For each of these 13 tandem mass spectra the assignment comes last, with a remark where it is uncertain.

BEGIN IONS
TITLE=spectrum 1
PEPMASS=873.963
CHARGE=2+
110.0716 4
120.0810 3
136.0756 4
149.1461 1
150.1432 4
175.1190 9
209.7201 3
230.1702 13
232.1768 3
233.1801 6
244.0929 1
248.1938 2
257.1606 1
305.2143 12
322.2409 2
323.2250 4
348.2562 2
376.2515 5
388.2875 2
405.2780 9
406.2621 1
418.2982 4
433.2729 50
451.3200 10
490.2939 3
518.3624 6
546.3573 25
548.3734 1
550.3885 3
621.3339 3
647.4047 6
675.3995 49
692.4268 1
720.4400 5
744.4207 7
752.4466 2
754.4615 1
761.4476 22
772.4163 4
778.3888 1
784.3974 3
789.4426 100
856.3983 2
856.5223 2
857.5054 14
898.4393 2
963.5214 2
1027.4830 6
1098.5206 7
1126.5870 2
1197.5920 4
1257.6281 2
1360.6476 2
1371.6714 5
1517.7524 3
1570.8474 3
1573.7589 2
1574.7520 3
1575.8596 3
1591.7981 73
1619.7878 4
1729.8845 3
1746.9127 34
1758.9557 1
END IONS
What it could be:
1) [+304.2071]-ANMYNEAVYLVR: good
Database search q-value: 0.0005
Fragment matches: [(1746.9127, "precursor"), (305.2143, "tag ion"), (175.1190, "y1"), (1098.5206, "b7"), (1027.4830, "b6"), (376.2515, "b1"), (720.4400, "y6"), (1371.6714, "y11"), (1197.5920, "b8"), (136.0756, "imm. Y"), (490.2939, "b2"), (784.3974, "b4"), (621.3339, "b3"), (1126.5870, "y9"), (898.4393, "b5"), (1257.6281, "y10"), (963.5214, "y8"), (348.2562, "a1"), (1360.6476, "b9"), (257.1606, "y2-NH3")]

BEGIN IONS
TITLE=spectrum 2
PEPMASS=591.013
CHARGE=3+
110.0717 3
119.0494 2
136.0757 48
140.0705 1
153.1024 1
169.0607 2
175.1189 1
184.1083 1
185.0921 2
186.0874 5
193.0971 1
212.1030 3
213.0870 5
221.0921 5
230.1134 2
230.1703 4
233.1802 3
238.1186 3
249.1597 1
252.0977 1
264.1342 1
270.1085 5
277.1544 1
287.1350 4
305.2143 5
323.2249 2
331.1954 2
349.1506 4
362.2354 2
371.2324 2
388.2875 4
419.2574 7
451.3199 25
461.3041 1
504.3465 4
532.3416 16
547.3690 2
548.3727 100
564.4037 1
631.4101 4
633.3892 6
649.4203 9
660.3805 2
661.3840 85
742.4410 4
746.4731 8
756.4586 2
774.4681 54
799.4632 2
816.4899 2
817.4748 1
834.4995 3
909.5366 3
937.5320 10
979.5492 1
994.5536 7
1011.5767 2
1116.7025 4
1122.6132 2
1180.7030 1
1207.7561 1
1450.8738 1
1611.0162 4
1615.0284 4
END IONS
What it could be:
1) [+304.2071]-GGIEIYGQTPK[+304.2071]: firm
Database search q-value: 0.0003
Fragment matches: [(548.3727, "y2"), (661.3840, "b4"), (774.4681, "b5"), (136.0757, "imm. Y"), (451.3199, "y1"), (532.3416, "b3"), (937.5320, "b6"), (649.4203, "y3"), (746.4731, "a5"), (994.5536, "b7"), (419.2574, "b2"), (633.3892, "a4"), (305.2143, "tag ion"), (221.0921, "int(YG)"), (186.0874, "int(GQ)"), (287.1350, "int(GQT)"), (349.1506, "int(YGQ)"), (504.3465, "a3"), (631.4101, "y3-H2O"), (212.1030, "int(QT-H2O)"), (909.5366, "a6"), (834.4995, "y5"), (362.2354, "b1"), (230.1134, "int(QT)"), (816.4899, "y5-H2O"), (1122.6132, "b8"), (756.4586, "b5-H2O"), (817.4748, "y5-NH3"), (193.0971, "int(YG-CO)"), (277.1544, "int(IY)"), (249.1597, "int(IY-CO)"), (979.5492, "y6-H2O")]

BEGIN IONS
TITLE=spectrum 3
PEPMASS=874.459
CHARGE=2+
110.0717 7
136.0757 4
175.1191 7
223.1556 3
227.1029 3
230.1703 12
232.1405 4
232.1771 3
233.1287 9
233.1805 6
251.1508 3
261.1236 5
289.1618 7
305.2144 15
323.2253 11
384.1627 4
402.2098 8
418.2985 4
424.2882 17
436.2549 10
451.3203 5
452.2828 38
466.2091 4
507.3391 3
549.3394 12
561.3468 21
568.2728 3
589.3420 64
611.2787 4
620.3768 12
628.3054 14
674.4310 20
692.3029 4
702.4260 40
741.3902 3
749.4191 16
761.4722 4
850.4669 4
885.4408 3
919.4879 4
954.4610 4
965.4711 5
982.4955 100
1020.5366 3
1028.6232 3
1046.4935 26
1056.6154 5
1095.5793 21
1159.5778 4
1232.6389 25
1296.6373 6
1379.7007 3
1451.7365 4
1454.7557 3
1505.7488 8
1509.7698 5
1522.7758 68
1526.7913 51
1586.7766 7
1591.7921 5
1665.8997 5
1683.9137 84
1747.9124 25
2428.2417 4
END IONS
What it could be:
1) [+304.2071]-FHLPGSIPESM[+15.9949]GR: firm
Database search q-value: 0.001
Fragment matches: [(982.4955, "y10-CH4SO"), (589.3420, "b2"), (702.4260, "b3"), (452.2828, "b1"), (1046.4935, "y10"), (1747.9124, "precursor"), (1232.6389, "y12-CH4SO"), (561.3468, "a2"), (1095.5793, "y11-CH4SO"), (674.4310, "a3"), (424.2882, "a1"), (305.2144, "tag ion"), (628.3054, "y6-CH4SO"), (402.2098, "y4-CH4SO"), (175.1191, "y1"), (110.0717, "imm. H"), (1296.6373, "y12"), (1056.6154, "b7"), (466.2091, "y4"), (692.3029, "y6"), (1159.5778, "y11"), (232.1405, "y2"), (1028.6232, "a7"), (741.3902, "y7-CH4SO"), (885.4408, "y9-CH4SO")]

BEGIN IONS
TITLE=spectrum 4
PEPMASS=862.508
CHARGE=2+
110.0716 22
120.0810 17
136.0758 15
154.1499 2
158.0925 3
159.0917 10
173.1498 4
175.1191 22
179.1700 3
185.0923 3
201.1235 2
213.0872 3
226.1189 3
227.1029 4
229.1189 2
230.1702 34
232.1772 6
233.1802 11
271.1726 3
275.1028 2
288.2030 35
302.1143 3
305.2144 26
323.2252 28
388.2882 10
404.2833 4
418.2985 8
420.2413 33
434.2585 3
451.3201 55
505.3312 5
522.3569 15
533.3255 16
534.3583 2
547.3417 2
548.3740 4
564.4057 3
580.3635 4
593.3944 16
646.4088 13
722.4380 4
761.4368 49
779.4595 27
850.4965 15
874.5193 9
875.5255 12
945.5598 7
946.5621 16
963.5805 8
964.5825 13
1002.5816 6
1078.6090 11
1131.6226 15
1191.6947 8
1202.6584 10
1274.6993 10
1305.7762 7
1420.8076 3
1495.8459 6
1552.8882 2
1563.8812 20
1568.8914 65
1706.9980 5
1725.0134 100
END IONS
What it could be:
1) [+304.2071]-DILDLAGEAAK[+304.2071]: firm
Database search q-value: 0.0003
Fragment matches: [(451.3201, "y1"), (761.4368, "b4"), (420.2413, "b1"), (779.4595, "y5"), (305.2144, "tag ion"), (593.3944, "y3"), (946.5621, "y7-NH3"), (533.3255, "b2"), (522.3569, "y2"), (1131.6226, "b8"), (850.4965, "y6"), (646.4088, "b3"), (1078.6090, "y8"), (1202.6584, "b9"), (874.5193, "b5"), (963.5805, "y7"), (1191.6947, "y9"), (945.5598, "b6"), (1002.5816, "b7"), (505.3312, "a2"), (722.4380, "y4")]

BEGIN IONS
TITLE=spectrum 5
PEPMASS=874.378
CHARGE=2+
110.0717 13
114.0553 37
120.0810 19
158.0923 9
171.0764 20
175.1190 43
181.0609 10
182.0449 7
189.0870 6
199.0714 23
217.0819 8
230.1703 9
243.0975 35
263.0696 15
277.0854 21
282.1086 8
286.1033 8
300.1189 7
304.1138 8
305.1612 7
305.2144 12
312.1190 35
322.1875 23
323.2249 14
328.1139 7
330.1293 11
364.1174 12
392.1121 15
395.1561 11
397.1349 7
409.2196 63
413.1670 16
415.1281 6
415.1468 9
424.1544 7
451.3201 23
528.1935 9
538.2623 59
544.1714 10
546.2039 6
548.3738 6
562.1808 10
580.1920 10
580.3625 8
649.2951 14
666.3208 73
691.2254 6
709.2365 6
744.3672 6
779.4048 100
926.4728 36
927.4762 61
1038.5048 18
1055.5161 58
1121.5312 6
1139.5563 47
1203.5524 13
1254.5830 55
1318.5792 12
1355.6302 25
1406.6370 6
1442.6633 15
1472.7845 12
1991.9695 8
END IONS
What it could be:
1) [+42.0106]-AESTDM[+15.9949]EFLQESFR: firm
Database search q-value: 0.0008
Fragment matches: [(779.4048, "y6"), (666.3208, "y5"), (409.2196, "y3"), (538.2623, "y4"), (1055.5161, "y8"), (175.1190, "y1"), (114.0553, "b1"), (926.4728, "y7"), (312.1190, "b3-H2O"), (243.0975, "b2"), (322.1875, "y2"), (199.0714, "int(ES-H2O)"), (277.0854, "int(M[+15.9949]E)"), (171.0764, "int(ST-H2O)"), (120.0810, "imm. F"), (413.1670, "b4-H2O"), (263.0696, "int(DM[+15.9949])"), (392.1121, "int(DM[+15.9949]E)"), (649.2951, "y5-NH3"), (364.1174, "int(TDM[+15.9949])"), (330.1293, "b3"), (528.1935, "b5-H2O"), (158.0923, "y1-NH3"), (217.0819, "int(ES)"), (286.1033, "int(STD-H2O)"), (304.1138, "int(STD)"), (424.1544, "int(M[+15.9949]EF)"), (305.1612, "y2-NH3"), (189.0870, "int(ST)"), (546.2039, "b5")]

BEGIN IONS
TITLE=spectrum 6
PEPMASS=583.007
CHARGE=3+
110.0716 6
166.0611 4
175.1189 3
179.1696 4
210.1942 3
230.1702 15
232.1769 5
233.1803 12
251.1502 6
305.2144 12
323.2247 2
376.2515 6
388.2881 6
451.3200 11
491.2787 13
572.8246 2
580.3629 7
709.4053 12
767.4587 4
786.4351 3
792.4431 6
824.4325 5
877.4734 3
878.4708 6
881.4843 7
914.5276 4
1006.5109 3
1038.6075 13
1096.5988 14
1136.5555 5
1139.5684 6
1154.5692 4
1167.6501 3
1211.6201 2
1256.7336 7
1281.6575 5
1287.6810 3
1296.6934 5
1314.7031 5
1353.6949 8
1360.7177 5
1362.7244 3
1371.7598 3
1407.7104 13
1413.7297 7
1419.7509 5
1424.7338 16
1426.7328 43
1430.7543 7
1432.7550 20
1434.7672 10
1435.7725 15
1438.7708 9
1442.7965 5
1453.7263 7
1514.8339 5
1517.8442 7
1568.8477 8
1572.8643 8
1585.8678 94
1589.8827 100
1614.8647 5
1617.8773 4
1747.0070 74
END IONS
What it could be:
1) [+304.2071]-ADK[+304.2071]EDEK[+304.2071]: fair
2) [+304.2071]-ADK[+304.2071]DEEK[+304.2071]: speculative
Fragment matches, assuming the first: [(1747.0070, "precursor"), (491.2787, "b2"), (305.2144, "tag ion"), (451.3200, "y1"), (1256.7336, "y5"), (580.3629, "y2"), (376.2515, "b1"), (824.4325, "y4"), (1296.6934, "b6"), (1371.7598, "y6"), (1167.6501, "b5")]

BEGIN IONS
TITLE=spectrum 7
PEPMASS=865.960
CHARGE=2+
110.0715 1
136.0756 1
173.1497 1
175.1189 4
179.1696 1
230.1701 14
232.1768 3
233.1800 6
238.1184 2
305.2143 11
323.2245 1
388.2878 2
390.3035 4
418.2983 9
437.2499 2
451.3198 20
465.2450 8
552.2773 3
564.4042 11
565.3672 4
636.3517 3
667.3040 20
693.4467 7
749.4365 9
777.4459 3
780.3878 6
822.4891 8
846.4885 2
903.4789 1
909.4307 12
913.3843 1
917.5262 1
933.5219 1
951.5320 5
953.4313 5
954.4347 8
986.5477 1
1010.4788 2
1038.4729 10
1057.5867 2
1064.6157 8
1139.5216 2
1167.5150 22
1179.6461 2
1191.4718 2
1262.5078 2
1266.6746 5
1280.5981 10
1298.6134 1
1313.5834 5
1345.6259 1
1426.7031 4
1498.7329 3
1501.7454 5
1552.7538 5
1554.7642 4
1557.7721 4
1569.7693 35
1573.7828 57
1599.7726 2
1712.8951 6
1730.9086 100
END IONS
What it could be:
1) [+304.2071]-C[+57.0215]SDLEEELK[+304.2071]: firm
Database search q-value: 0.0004
Fragment matches: [(1730.9086, "precursor"), (1167.5150, "b7"), (451.3198, "y1"), (667.3040, "b3"), (909.4307, "b5"), (305.2143, "tag ion"), (564.4042, "y2"), (1038.4729, "b6"), (1280.5981, "b8"), (1064.6157, "y6"), (822.4891, "y4"), (465.2450, "b1"), (693.4467, "y3"), (780.3878, "b4"), (1266.6746, "y8"), (951.5320, "y5"), (552.2773, "b2"), (437.2499, "a1"), (1139.5216, "a7"), (1010.4788, "a6"), (1179.6461, "y7"), (933.5219, "y5-H2O")]

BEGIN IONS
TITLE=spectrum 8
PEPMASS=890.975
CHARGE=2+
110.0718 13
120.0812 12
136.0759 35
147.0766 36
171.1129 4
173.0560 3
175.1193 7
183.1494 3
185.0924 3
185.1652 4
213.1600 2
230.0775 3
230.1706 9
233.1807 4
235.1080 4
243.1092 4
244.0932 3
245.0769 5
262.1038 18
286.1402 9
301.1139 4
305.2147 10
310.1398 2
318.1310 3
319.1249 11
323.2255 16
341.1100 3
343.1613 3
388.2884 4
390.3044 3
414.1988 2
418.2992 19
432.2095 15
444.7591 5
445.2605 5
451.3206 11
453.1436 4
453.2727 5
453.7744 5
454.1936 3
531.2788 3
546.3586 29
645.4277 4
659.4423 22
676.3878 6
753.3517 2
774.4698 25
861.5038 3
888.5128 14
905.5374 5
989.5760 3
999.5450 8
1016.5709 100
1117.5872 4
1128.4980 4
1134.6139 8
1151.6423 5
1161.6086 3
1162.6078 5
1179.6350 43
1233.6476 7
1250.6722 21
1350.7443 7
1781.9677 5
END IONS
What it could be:
1) [+304.2071]-LQLDNQYAVLGDQ: firm
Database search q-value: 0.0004
Fragment matches: [(1016.5709, "b6"), (1179.6350, "b7"), (147.0766, "y1"), (136.0759, "imm. Y"), (546.3586, "b2"), (774.4698, "b4"), (659.4423, "b3"), (1250.6722, "b8"), (418.2992, "b1"), (262.1038, "y2"), (432.2095, "y4"), (888.5128, "b5"), (319.1249, "y3"), (305.2147, "tag ion"), (286.1402, "int(LGD)"), (999.5450, "b6-NH3"), (1233.6476, "b8-NH3"), (1151.6423, "a7"), (1162.6078, "b7-NH3"), (245.0769, "y2-NH3"), (301.1139, "y3-H2O"), (243.1092, "int(NQ)"), (185.1652, "int(VL-CO)"), (235.1080, "int(YA)"), (171.1129, "int(AV)"), (390.3044, "a1"), (244.0932, "y2-H2O"), (230.0775, "int(DN)"), (173.0560, "int(GD)"), (531.2788, "y5"), (343.1613, "int(LDN)"), (213.1600, "int(VL)"), (414.1988, "y4-H2O")]

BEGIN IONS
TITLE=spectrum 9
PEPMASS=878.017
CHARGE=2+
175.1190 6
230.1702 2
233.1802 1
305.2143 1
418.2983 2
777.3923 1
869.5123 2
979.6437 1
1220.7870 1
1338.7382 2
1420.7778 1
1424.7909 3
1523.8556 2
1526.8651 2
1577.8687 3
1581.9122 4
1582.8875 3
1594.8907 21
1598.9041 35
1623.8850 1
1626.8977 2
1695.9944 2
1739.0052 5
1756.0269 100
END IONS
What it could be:
1) [+304.2071]-IK[+304.2071]EIQSTGDR: good
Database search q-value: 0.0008
Fragment matches: [(175.1190, "y1"), (869.5123, "precursor-NH3 2+"), (418.2983, "b1"), (979.6437, "b3"), (1220.7870, "b5"), (305.2143, "tag ion")]

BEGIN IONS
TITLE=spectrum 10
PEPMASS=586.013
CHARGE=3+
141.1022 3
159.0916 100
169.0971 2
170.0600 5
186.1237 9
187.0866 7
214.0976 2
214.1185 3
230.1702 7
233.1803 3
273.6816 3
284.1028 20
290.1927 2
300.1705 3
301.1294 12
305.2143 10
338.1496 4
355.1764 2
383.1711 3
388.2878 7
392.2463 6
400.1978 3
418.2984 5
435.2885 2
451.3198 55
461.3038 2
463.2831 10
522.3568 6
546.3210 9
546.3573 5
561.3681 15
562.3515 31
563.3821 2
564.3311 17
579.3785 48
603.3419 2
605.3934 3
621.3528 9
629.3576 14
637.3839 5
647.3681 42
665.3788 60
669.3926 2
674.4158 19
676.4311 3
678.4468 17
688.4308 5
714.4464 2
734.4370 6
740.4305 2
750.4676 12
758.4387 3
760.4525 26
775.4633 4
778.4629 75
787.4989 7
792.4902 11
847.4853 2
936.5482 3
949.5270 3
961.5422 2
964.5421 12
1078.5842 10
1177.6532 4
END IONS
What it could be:
1) [+304.2071]-IQQLASAAM[+15.9949]AK[+304.2071]: good
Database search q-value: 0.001
Fragment matches: [(451.3198, "y1"), (674.4158, "b3"), (305.2143, "tag ion"), (787.4989, "b4"), (522.3568, "y2"), (546.3573, "b2"), (418.2984, "b1"), (676.4311, "y4-CH4SO"), (605.3934, "y3-CH4SO"), (669.3926, "y3"), (740.4305, "y4")]

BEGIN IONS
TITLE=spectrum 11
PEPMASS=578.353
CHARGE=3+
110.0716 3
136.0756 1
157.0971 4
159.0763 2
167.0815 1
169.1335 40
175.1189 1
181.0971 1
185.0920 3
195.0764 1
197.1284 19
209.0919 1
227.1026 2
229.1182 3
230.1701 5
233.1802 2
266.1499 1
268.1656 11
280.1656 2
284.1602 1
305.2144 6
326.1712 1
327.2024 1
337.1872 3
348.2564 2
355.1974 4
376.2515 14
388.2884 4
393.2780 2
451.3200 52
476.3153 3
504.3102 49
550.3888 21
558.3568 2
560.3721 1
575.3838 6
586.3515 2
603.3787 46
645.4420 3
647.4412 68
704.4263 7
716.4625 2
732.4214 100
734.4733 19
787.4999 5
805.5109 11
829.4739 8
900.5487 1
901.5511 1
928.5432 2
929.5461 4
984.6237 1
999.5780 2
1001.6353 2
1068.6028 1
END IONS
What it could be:
1) [+304.2071]-AQVEPVASPVK[+304.2071]: firm
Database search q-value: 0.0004
Fragment matches: [(732.4214, "b4"), (647.4412, "y3"), (451.3200, "y1"), (504.3102, "b2"), (603.3787, "b3"), (169.1335, "int(PV-CO)"), (550.3888, "y2"), (197.1284, "int(PV)"), (734.4733, "y4"), (376.2515, "b1"), (268.1656, "int(PVA)"), (805.5109, "y5"), (829.4739, "b5"), (704.4263, "a4"), (305.2144, "tag ion"), (575.3838, "a3"), (787.4999, "y5-H2O"), (355.1974, "int(PVAS)"), (157.0971, "int(SP-CO)"), (185.0920, "int(SP)"), (476.3153, "a2"), (229.1182, "int(VE)"), (227.1026, "int(EP)"), (928.5432, "b6"), (159.0763, "int(AS)"), (999.5780, "b7"), (1001.6353, "y7"), (348.2564, "a1"), (716.4625, "y4-H2O"), (586.3515, "b3-NH3"), (167.0815, "int(SP-H2O)"), (209.0919, "int(EP-H2O)"), (1068.6028, "b8-H2O"), (284.1602, "int(SPV)"), (326.1712, "int(VEP)"), (266.1499, "int(SPV-H2O)"), (900.5487, "a6")]

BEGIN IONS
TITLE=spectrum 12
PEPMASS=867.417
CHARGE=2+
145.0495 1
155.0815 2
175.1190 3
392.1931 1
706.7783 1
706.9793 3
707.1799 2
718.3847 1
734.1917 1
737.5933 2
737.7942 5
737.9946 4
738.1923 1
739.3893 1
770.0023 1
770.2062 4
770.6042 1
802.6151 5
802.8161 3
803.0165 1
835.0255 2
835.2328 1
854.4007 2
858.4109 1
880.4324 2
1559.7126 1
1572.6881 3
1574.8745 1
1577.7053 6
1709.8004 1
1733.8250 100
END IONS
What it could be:
1) [+304.2071]-GGSSATDATSGTFDR: tentative
Fragment matches: [(1733.8250, "precursor"), (175.1190, "y1"), (854.4007, "y8"), (880.4324, "b7"), (858.4109, "precursor-H2O 2+"), (1559.7126, "b14")]

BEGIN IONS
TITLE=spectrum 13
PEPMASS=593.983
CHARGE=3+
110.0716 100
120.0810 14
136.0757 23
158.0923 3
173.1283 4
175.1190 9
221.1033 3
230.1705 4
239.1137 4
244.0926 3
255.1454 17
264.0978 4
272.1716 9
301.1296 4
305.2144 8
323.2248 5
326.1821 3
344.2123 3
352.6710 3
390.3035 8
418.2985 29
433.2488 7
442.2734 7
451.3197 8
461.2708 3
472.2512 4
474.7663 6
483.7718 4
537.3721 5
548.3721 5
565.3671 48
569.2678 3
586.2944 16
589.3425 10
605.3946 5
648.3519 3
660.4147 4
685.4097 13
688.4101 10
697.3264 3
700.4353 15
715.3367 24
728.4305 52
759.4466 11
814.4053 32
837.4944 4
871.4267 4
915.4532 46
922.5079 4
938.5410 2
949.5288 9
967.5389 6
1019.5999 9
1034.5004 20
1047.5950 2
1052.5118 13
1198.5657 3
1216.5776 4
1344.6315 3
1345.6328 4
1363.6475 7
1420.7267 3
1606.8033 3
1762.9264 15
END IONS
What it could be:
1) [+304.2071]-IFYHTVENEAPR: firm
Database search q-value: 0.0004
Fragment matches: [(110.0716, "imm. H"), (728.4305, "b3"), (565.3671, "b2"), (915.4532, "y8"), (814.4053, "y7"), (418.2985, "b1"), (715.3367, "y6"), (136.0757, "imm. Y"), (1034.5004, "y9-H2O"), (255.1454, "y2-NH3"), (586.2944, "y5"), (700.4353, "a3"), (120.0810, "imm. F"), (1052.5118, "y9"), (175.1190, "y1"), (272.1716, "y2"), (305.2144, "tag ion"), (390.3035, "a1"), (433.2488, "b4 2+"), (474.7663, "b5-H2O 2+"), (537.3721, "a2"), (301.1296, "int(YH)"), (239.1137, "int(HT)"), (1345.6328, "y11-H2O M+1"), (483.7718, "b5 2+"), (472.2512, "y4"), (697.3264, "y6-H2O"), (326.1821, "y3-NH3"), (244.0926, "int(EN)"), (158.0923, "y1-NH3"), (221.1033, "int(HT-H2O)"), (1344.6315, "y11-H2O"), (569.2678, "y5-NH3"), (1047.5950, "b6-H2O")]

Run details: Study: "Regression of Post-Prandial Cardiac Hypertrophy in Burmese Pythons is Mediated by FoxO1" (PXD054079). The analysed material came from Python bivittatus. The digest was prepared with trypsin. The spectra were recorded on Q Exactive HF-X. The peak lists were processed by MaxQuant, which moves fragments of known charge to their 1+ m/z.